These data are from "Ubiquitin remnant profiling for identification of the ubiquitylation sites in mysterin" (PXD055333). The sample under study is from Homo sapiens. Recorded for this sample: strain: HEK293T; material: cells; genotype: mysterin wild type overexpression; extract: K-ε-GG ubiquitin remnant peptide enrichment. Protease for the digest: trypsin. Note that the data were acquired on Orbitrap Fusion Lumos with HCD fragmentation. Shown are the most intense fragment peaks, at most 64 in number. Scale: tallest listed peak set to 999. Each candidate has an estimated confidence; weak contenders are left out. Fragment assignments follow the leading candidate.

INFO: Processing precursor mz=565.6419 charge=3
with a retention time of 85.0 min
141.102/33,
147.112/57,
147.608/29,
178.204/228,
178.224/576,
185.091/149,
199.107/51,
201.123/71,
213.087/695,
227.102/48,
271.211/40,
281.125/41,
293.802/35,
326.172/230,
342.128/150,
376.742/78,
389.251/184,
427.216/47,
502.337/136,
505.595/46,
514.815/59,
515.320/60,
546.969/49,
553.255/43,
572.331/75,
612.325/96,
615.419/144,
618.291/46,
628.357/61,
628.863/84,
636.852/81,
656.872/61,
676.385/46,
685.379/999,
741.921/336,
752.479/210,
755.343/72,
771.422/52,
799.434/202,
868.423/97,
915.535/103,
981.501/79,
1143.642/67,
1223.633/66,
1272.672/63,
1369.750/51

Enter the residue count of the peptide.
13 amino acid residues.

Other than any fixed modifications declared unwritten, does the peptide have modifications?
Yes. Present: a diglycine remnant of ubiquitin on K12.

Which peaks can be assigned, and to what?
685.379: y_10++ | 213.087: b_2 | 741.921: y_11++ | 326.172: b_3 | 752.479: y_5 | 799.434: y_12++ | 389.251: y_2 | 342.128: int. PED | 185.091: a_2 | 615.419: y_4 | 502.337: y_3 | 915.535: y_6 | 636.852: y_9++ | 376.742: y_5++ | 572.331: y_8++ | 1143.642: y_8 | 515.320: y_7++ isotope | 514.815: y_7++ | 147.112: y_1 | 199.107: int. PE-CO | 1369.750: y_10 | 227.102: int. PE

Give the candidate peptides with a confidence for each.
* PDLPEDLYHLIK(+114.04)K - fairly confident
* PDLPEDLYHLIKK(+114.04) - doubtful
The fragments leave the site open.